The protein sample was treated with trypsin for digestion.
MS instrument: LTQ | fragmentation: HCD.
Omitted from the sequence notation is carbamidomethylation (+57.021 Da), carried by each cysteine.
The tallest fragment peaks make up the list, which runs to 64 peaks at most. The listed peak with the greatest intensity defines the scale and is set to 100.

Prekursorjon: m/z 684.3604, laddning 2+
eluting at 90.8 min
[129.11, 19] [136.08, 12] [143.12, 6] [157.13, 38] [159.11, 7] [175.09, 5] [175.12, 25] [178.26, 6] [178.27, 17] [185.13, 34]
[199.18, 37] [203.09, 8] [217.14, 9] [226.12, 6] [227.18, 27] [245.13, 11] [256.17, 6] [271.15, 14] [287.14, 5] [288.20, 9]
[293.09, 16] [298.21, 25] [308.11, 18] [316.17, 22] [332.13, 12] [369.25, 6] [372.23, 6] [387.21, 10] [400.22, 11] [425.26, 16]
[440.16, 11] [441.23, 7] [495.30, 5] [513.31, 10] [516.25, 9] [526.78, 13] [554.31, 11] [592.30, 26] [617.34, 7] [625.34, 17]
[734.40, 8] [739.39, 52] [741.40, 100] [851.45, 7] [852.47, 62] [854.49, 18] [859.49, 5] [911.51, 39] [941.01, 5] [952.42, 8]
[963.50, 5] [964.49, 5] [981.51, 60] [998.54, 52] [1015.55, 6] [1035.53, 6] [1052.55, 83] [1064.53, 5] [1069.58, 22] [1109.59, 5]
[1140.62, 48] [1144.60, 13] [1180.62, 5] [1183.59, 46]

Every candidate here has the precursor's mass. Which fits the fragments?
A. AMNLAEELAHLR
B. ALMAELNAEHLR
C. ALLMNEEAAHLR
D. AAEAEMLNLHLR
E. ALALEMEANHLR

Answer: B

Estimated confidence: very strong, 99%
Fragment annotation: y1 (175.12), y2 (288.20), y3 (425.26), y4 (554.31), y5 (625.34), y6 (739.39), y7 (852.47), y8 (981.51), y9 (1052.55), y9++ (526.78), y10 (1183.59), y10++ (592.30), b2 (185.13), b3 (316.17), b4 (387.21), b5 (516.25), y8-H2O (963.50), y8-NH3 (964.49), y9-NH3 (1035.53), a2 (157.13), int. MA-CO (175.09), int. MA (203.09), int. LM-CO (217.14), int. LM (245.13), int. MAE (332.13)
Probable second peptide in the scan: LIAASGIGPGNAVAR (2+), giving b2 (227.18), b3 (298.21), b4 (369.25), b6 (513.31), y8 (741.40), y9 (854.49), y10 (911.51), y11 (998.54), y12 (1069.58), y13 (1140.62)